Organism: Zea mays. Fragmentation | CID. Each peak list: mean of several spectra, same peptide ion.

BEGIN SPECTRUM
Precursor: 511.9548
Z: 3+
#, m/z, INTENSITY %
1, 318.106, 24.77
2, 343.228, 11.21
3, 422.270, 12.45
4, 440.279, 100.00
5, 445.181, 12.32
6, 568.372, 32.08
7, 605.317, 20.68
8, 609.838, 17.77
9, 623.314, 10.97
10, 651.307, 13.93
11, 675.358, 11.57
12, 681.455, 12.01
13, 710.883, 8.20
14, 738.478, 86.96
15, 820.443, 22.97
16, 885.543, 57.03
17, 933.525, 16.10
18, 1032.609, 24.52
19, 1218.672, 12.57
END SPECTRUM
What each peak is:
318.11	int MGE
343.23	y3
422.27	y4-H2O
440.28	y4
568.37	y5
609.84	y11^2+
675.36	y12^2+
681.46	y6
710.88	y13^2+
738.48	y7
885.54	y8
1032.61	y9
1218.67	y11
Best candidate: LAMGEFFGIKPPVK
Match confidence: secure, 99%
Bond coverage: 10 of 13
Order not fixed by the main ion series: G4-E5, P12-K14